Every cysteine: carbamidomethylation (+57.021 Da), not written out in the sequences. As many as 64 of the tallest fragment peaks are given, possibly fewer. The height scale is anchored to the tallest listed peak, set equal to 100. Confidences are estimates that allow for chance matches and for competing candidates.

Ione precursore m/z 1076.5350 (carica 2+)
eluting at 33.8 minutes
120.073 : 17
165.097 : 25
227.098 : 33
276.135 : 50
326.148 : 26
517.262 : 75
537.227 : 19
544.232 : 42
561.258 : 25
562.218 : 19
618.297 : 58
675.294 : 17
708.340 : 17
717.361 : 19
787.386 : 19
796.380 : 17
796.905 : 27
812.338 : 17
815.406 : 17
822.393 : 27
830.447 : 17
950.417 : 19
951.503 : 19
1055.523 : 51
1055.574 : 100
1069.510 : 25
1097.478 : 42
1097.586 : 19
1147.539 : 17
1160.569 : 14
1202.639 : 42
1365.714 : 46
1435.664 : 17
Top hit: FQLGDPEYFPQLVTPSGEK
Certainty: 99%
Modifications: none
Chemical formula: C100H146N22O31
Monoisotopic mass: 2151.0524 Da
Precursor mass error: +1.4 ppm
Share of listed intensity explained: 63%
Observed mass: 2151.055 Da
Residues the ladder does not order: F1-Q2, L3-D5, P6-E7, P10-Q11, P15-K19
Fragment annotation:
- y10, 1055.574
- y5, 517.262
- y6, 618.297
- b2, 276.135
- y12, 1365.714
- y11, 1202.639
- b5-NH3, 544.232
- b9, 1097.478
- internal PE, 227.098
- b5, 561.258
- internal PEYF, 537.227
- y7, 717.361
- y14-H2O^2, 787.386
- b8, 950.417
- y8, 830.447
- b12, 1435.664

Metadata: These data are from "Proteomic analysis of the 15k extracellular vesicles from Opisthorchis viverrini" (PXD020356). Taxonomy: Opisthorchis viverrini. Sample details: material: extracellular vesicles pelleting at 15,000 g (microvesicles); extract: EV cargo (luminal) proteins. Proteolysis: trypsin. Note that the instrument was TripleTOF 6600.